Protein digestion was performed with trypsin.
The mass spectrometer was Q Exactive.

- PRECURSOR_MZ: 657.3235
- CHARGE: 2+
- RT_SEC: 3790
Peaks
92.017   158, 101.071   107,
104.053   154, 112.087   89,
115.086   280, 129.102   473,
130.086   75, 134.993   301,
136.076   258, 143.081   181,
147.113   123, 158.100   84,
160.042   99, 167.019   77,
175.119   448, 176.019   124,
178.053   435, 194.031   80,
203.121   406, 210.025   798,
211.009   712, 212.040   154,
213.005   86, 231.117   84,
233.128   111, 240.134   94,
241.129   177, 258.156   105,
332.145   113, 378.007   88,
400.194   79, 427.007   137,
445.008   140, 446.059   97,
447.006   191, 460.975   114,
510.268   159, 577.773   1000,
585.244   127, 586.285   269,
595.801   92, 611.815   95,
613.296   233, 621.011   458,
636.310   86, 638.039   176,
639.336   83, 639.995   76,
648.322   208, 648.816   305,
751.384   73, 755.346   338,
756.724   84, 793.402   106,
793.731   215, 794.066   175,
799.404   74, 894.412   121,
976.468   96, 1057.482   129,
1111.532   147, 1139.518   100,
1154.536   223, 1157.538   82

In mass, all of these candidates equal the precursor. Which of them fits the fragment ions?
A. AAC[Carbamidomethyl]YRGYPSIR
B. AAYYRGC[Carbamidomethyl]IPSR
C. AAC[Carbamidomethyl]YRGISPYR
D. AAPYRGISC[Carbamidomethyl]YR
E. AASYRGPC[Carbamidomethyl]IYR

Chosen: D (AAPYRGISC[Carbamidomethyl]YR). Totals of matched b and y ions: 4 for A, 4 for B, 5 for C, 8 for D and 5 for E.

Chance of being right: 99%
Fragment annotation:
- 175.119: y1
- 585.244: y4
- 755.346: y6
- 586.285: y9++
- 143.081: b2
- 240.134: b3
- 976.468: b9
- 1139.518: b10
- 894.412: y7-NH3
- 1057.482: y8-NH3
- 1154.536: y9-NH3
- 577.773: y9-NH3++
- 613.296: y10-NH3++
- 799.404: b8-NH3
- 115.086: a2
- 1111.532: a10
- 648.322: parent-H2O++
- 648.816: parent-NH3++
- 112.087: imm R-NH3
- 136.076: imm Y